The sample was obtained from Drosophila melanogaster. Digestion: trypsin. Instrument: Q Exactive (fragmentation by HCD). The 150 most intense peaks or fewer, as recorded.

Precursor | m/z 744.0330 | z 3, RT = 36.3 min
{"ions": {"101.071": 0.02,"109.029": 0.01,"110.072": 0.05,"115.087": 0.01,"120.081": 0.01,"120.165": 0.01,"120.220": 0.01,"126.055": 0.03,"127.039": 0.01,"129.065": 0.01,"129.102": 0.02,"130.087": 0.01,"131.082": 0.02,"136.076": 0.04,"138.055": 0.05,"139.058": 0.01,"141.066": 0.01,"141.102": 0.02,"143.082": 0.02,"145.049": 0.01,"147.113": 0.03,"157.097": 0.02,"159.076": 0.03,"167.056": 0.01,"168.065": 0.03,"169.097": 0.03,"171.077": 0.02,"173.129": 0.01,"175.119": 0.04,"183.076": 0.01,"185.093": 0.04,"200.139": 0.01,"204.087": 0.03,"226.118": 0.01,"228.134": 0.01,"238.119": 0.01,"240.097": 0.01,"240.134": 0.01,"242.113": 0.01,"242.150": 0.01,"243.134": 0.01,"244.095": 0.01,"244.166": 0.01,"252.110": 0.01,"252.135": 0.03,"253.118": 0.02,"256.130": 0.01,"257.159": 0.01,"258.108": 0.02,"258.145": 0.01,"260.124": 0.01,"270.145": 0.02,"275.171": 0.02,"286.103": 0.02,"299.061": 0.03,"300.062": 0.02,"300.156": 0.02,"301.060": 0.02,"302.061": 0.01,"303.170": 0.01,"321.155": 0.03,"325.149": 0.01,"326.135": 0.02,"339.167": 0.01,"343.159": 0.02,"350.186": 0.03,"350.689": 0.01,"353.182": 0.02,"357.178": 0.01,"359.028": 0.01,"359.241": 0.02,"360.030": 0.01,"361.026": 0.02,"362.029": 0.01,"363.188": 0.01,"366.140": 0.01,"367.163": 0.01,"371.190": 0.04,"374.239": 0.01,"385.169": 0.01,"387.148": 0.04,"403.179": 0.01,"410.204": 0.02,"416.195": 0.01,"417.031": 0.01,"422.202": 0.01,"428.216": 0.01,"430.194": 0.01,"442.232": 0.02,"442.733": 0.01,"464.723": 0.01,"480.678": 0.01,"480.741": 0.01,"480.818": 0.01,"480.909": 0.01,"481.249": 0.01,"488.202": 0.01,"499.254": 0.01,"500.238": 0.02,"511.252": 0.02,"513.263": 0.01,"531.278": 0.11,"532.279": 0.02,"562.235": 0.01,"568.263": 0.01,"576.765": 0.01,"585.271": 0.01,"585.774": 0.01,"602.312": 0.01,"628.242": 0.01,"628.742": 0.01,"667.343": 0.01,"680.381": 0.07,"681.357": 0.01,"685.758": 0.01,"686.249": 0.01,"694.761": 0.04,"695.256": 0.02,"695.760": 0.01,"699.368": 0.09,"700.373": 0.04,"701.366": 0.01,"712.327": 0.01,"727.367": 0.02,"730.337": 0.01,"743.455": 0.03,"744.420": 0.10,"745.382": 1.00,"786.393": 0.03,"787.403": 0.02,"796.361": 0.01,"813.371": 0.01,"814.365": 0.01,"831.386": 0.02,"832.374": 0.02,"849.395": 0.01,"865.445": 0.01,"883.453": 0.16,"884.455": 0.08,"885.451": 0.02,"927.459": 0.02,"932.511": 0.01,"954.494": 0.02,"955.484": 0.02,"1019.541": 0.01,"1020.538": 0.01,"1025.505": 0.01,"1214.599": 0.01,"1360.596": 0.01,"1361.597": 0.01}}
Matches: {"SATTSNSVTPATSAAPSPAPASEK": "99%"}
Modifications: none | Matched intensity: 29% | Precursor neutral mass: 2229.077 Da | Residues whose order the peaks leave open: S1-A2, T4-T9, P10-S13, P20-A21, S22-E23
Interpreted peaks:
129.102 → y1-H2O
130.087 → y1-NH3
131.082 → a2
141.066 → b2-H2O
147.113 → y1
159.076 → b2
238.119 → internal-APS-H2O
240.134 → internal-AAP
242.113 → b3-H2O
252.135 → internal-TPA-H2O
256.130 → internal-APS
258.145 → y2-H2O
260.124 → b3
270.145 → internal-TPA
343.159 → b4-H2O
350.186 → y7 2+
350.689 → y7 2+ 13C
353.182 → internal-APSP
357.178 → internal-PATS
363.188 → y3
371.190 → internal-TPAT
385.169 → internal-PASE
428.216 → internal-PATSA
430.194 → b5-H2O
442.232 → y9 2+
442.733 → y9 2+ 13C
499.254 → internal-PATSAA
513.263 → y11 2+
531.278 → y5
532.279 → y5 13C
602.312 → y6
681.357 → y7-H2O
699.368 → y7
700.373 → y7 13C
730.337 → b8-H2O
786.393 → y8
787.403 → y8 13C
831.386 → b9-H2O
832.374 → b9-NH3
849.395 → b9
865.445 → y9-H2O
883.453 → y9
884.455 → y9 13C
885.451 → y9 13C2
954.494 → y10